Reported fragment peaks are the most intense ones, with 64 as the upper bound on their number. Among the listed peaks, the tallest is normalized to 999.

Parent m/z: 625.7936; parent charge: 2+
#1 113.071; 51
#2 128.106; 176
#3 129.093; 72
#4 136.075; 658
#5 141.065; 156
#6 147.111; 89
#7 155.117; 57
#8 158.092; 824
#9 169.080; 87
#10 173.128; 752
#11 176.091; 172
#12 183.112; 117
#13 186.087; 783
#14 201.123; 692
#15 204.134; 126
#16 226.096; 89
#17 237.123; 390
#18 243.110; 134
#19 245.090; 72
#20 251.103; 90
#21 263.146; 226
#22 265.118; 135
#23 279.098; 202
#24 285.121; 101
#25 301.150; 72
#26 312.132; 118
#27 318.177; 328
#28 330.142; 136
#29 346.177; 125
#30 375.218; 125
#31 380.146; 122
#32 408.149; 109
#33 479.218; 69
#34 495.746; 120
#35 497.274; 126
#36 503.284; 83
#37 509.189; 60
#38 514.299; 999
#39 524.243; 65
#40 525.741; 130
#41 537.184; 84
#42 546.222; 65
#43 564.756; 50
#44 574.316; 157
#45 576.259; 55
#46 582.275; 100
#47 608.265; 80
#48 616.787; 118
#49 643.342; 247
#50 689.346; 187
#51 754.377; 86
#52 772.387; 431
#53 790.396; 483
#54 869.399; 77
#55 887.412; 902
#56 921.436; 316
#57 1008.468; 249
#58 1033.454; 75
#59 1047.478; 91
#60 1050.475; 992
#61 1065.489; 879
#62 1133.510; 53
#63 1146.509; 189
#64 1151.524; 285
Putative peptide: NAGSMTDAQIDK (90%)
PTMs: none | Molecular formula: C49H83N15O21S | Theoretical neutral mass: 1249.5609 Da | Precursor error: +9.4 ppm | Matched intensity: 34% | Backbone bonds with an ion: 9 of 11 | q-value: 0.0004 | From protein: DUF148 domain-containing protein (HPBE_LOCUS24191, A0A183GNC2) | Position in protein: 43-54 | Taxon: Heligmosomoides polygyrus | Observed mass: 1249.573 Da
Peaks accounted for:
y1+: 147.11
a2+: 158.09
b2+: 186.09
b3+: 243.11
b4-H2O+: 312.13
b4+: 330.14
y3+: 375.22
y4+: 503.28
y10-H2O++: 524.24
y5+: 574.32
p-H2O++: 616.79
y6+: 689.35
y7-H2O+: 772.39
y7+: 790.40
y8+: 921.44
y9+: 1008.47
y10-H2O+: 1047.48
y10+: 1065.49

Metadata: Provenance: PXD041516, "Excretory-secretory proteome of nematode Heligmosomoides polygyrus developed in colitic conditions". Species of origin: Heligmosomoides polygyrus bakeri. L4 larvae collected 6 days post infection, cultured in vitro by sex; excretory-secretory proteins trypsin digested; LC-MS/MS on LTQ Orbitrap Elite (HCD); Mascot search against NCBInr Nematoda. Conditions of this sample: material: excretory-secretory products; time: L4 stage (6 days post infection). The sample was digested using trypsin. Tandem mass spectra were obtained on LTQ Orbitrap Elite.